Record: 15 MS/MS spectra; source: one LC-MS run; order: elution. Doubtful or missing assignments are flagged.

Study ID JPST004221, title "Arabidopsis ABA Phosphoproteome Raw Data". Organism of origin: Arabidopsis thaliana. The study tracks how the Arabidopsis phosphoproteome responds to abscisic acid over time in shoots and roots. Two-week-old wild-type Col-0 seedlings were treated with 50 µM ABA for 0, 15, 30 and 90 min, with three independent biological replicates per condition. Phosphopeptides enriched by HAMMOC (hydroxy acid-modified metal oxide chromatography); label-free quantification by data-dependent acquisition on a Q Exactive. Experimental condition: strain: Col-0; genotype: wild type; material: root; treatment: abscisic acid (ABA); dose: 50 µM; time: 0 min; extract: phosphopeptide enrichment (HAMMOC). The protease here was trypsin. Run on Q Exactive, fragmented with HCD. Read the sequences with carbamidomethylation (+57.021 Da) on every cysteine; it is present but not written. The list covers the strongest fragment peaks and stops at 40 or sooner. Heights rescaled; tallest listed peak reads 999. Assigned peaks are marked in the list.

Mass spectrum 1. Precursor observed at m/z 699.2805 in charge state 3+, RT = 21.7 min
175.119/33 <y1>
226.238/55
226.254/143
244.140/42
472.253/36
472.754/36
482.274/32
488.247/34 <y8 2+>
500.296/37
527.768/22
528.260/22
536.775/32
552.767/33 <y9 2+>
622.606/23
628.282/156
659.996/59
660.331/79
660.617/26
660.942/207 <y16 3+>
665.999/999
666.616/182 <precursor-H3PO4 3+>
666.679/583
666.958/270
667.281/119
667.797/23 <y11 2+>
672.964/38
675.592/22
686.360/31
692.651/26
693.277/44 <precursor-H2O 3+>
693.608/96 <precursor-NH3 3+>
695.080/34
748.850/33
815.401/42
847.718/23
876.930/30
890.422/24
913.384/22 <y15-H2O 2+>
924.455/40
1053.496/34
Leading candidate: DHRAS(ph)DDDEEGEIRSER (confidence 0.90)
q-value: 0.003

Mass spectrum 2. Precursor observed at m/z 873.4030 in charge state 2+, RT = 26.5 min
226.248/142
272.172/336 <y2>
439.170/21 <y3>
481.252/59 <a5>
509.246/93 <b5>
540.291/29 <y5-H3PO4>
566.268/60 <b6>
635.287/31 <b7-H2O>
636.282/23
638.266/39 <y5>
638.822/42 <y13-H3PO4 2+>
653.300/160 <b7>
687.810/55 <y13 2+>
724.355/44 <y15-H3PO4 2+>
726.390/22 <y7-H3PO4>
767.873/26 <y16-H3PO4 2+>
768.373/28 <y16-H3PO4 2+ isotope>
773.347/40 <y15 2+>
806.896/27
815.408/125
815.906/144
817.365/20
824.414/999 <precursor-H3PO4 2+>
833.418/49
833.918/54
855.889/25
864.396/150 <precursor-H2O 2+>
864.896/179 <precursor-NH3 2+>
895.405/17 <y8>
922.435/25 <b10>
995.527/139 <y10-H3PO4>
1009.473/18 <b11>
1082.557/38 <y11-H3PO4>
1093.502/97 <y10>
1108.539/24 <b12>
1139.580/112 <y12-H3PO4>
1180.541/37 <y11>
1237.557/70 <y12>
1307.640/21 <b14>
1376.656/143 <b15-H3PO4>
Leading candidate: ISGNHGSPTASVAQS(ph)PR (confidence 0.99)
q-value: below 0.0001

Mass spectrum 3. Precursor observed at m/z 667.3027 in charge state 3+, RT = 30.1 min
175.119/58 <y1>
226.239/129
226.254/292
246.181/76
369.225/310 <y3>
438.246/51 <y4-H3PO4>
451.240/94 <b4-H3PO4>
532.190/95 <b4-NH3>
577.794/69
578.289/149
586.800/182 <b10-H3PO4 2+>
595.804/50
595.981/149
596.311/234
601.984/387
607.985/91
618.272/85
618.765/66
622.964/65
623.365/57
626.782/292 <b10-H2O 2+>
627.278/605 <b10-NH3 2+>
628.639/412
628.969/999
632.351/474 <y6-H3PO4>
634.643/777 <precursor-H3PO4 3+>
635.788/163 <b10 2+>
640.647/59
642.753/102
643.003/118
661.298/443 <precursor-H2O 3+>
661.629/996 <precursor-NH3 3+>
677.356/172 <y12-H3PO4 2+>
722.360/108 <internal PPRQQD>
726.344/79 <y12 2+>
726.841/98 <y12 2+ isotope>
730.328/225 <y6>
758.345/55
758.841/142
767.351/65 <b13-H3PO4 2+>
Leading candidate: QPRS(ph)PPRQQDPPS(ph)PPR (confidence 0.90)
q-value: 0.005
From protein: Putative extensin (At2g46630, Q9ZNU3)

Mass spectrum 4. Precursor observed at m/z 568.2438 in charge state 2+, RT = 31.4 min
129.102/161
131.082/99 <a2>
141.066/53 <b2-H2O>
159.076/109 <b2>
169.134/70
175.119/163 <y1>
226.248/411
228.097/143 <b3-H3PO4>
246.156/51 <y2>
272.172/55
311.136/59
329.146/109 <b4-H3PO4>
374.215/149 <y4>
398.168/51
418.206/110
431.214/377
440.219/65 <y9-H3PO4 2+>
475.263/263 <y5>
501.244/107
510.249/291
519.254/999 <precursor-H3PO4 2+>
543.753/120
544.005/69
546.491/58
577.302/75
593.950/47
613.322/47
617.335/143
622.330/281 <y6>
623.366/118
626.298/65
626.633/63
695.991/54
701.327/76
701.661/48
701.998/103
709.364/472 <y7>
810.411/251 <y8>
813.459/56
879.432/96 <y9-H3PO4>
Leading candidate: SAS(ph)TSFTGAAR (confidence 0.95)
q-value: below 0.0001

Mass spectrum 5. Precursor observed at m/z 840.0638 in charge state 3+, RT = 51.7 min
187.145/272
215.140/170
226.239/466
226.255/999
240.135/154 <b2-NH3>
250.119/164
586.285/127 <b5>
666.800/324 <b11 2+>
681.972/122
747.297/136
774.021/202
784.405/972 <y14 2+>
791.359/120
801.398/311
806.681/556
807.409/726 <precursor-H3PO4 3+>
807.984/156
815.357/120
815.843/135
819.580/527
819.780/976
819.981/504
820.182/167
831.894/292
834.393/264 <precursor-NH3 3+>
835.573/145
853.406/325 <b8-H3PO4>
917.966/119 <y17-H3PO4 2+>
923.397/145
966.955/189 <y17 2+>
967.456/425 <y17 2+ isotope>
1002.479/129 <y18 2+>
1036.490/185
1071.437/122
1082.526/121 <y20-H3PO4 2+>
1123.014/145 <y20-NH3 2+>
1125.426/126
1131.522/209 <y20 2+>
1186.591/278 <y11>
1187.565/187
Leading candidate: KQEEAPST(ph)PQRPLSPLGEACSR (confidence 0.40); else KQEEAPS(ph)TPQRPLSPLGEACSR (confidence 0.20)
The peaks do not settle the modification site.

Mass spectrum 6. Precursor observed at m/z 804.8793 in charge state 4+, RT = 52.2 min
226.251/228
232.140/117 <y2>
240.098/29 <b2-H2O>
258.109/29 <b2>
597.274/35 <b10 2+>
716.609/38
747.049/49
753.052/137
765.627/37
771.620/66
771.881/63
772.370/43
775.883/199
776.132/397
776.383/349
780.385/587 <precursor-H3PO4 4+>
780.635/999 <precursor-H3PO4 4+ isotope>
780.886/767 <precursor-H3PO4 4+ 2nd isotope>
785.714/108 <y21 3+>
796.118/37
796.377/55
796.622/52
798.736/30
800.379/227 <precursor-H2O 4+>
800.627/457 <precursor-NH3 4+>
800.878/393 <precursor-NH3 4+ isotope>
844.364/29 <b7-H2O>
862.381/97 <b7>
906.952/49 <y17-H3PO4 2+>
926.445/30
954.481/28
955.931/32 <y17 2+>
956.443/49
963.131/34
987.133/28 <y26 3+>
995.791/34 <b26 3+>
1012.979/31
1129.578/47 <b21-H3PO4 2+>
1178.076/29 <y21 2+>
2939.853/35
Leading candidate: EQTTQHHPPHISS(ph)LVVRPSGSNDREDGR (confidence 0.40); else EQTTQHHPPHIS(ph)SLVVRPSGSNDREDGR (confidence 0.40)
The peaks do not settle the modification site.

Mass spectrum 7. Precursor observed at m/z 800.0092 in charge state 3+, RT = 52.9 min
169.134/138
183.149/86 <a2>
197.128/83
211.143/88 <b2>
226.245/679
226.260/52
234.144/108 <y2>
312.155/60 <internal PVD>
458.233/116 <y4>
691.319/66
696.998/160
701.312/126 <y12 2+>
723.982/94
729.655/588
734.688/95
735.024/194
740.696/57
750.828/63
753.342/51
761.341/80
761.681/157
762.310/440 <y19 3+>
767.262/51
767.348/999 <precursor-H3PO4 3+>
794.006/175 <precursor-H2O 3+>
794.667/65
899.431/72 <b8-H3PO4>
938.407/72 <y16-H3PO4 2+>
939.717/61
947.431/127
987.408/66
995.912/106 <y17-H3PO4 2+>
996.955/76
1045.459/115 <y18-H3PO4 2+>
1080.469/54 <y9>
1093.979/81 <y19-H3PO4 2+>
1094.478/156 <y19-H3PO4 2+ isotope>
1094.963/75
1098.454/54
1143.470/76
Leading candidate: IPVDNYS(ph)QPSHS(ph)NELVSHSK (confidence 0.60); else IPVDNYS(ph)QPSHSNELVS(ph)HSK (confidence 0.10); else IPVDNYS(ph)QPS(ph)HSNELVSHSK (confidence 0.10)
The peaks do not settle the modification site.

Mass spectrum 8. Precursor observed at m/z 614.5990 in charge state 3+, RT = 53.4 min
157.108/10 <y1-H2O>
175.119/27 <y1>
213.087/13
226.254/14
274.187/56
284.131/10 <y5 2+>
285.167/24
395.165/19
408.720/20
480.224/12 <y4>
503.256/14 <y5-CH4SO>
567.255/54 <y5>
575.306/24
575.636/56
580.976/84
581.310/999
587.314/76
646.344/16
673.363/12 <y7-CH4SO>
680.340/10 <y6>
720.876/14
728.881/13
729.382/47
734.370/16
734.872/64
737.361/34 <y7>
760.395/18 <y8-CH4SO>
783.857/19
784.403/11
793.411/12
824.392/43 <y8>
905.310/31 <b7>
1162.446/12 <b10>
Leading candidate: KY(ph)SSM(ox)PDISGLSM(ox)SAR (confidence 0.35); else KYSS(ph)M(ox)PDISGLSM(ox)SAR (confidence 0.35); else KYS(ph)SM(ox)PDISGLSM(ox)SAR (confidence 0.15)
The peaks do not settle the modification site.

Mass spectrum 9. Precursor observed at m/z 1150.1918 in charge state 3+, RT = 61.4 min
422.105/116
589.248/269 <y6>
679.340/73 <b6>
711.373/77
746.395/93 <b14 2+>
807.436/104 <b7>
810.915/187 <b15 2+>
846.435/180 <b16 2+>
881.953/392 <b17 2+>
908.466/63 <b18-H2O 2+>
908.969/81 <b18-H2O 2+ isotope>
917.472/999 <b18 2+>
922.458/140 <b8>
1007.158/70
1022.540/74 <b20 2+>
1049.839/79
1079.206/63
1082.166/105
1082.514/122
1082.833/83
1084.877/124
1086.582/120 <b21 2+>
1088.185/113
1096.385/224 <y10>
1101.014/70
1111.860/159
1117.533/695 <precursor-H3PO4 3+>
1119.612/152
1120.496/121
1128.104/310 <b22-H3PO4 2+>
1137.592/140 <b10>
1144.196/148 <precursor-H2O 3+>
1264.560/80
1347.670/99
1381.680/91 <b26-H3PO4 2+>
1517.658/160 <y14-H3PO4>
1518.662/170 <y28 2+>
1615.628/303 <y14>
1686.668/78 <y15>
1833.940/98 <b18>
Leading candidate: AVIEEHKDSKPSVAEAAAPLKT(ph)PENS(ph)PSAEDA (confidence 0.90)
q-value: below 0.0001

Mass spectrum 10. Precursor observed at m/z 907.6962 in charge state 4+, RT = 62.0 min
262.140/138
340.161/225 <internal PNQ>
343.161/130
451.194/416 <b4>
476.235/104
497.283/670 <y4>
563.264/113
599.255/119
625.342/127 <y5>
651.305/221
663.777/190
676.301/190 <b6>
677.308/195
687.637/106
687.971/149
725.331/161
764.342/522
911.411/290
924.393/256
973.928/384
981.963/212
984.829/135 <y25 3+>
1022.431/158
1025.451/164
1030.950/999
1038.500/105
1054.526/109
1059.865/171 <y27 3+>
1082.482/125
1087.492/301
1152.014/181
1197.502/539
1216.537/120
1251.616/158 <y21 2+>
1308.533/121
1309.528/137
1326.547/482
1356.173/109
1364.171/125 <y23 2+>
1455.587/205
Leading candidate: (pyro)-QPNQPQPQPQPQQVRPSMQLNNNNQQQPPQR (confidence 0.60)

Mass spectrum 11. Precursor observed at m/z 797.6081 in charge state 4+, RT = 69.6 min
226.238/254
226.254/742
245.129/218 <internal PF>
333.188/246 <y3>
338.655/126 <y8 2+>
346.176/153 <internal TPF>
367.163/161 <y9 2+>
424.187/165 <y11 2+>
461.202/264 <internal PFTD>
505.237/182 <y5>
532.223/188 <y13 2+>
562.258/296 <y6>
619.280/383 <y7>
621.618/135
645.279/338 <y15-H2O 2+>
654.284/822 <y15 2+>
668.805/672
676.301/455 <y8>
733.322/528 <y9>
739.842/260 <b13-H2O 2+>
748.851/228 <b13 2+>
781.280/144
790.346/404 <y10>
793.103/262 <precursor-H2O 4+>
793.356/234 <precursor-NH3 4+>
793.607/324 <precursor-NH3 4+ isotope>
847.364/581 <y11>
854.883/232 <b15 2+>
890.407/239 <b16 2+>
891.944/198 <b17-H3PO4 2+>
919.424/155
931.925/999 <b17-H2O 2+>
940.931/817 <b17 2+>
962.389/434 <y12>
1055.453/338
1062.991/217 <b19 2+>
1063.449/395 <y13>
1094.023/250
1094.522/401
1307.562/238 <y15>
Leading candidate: KVNDQYGRS(ph)PASLPDATPFTDGGGGGGGDTGR (confidence 0.75); else KVNDQYGRSPAS(ph)LPDATPFTDGGGGGGGDTGR (confidence 0.15)
The peaks do not settle the modification site.
From protein: AMP deaminase (AMPD, O80452)

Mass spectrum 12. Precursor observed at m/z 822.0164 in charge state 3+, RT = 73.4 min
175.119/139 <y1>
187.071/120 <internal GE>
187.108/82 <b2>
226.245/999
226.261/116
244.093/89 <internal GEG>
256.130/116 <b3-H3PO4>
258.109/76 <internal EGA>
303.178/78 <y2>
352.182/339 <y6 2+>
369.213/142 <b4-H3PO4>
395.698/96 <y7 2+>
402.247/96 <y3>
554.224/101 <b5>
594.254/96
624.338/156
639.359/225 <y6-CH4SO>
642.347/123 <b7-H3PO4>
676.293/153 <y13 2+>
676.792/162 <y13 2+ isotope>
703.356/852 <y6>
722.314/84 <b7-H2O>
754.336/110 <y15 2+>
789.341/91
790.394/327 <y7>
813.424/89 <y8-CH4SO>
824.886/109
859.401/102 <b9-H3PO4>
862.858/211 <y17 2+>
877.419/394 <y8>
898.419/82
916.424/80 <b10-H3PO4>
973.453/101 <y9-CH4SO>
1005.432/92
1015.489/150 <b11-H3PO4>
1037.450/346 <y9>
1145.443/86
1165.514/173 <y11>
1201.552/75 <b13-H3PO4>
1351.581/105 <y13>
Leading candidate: SVS(ph)LSSVGCGVGEGACSSPGM(ox)VQR (confidence 0.70); else SVSLS(ph)SVGCGVGEGACSSPGM(ox)VQR (confidence 0.20)
The peaks do not settle the modification site.

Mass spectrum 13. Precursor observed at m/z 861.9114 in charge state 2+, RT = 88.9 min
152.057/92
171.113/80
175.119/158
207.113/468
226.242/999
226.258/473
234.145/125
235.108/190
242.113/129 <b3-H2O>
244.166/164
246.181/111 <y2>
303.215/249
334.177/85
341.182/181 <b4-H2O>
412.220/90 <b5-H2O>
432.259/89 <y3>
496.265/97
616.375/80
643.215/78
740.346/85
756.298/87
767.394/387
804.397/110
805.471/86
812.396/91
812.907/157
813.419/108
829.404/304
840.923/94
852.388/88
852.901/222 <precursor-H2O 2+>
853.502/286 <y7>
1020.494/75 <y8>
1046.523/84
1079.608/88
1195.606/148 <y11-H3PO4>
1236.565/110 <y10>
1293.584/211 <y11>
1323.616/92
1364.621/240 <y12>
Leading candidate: ATSVAGSES(ph)PPLNWVK (confidence 0.90)
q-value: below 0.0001

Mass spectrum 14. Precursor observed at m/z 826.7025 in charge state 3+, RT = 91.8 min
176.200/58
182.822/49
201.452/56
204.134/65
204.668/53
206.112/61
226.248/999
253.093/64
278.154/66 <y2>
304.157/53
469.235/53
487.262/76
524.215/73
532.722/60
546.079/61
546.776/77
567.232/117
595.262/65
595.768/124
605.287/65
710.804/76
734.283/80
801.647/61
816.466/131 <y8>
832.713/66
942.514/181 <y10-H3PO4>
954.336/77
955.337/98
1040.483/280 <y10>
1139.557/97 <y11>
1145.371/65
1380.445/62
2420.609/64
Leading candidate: NNCSAESSLTSSTVGS(ph)PVSAALMK (confidence 0.60)

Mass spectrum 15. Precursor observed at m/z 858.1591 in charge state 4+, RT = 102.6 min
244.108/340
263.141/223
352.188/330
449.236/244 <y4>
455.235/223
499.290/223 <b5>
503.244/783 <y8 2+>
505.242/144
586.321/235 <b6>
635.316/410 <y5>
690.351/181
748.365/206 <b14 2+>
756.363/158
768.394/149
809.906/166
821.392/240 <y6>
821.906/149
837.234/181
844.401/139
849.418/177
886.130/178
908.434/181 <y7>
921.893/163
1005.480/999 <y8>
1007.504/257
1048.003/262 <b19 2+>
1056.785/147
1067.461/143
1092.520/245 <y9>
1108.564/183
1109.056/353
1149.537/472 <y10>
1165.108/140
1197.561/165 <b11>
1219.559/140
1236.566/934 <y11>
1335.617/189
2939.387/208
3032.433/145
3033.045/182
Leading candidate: GKLEASPS(ph)FSLLNAQQSQQVSGSPSWWSQSK (confidence 0.60); else GKLEASPSFS(ph)LLNAQQSQQVSGSPSWWSQSK (confidence 0.25)
The peaks do not settle the modification site.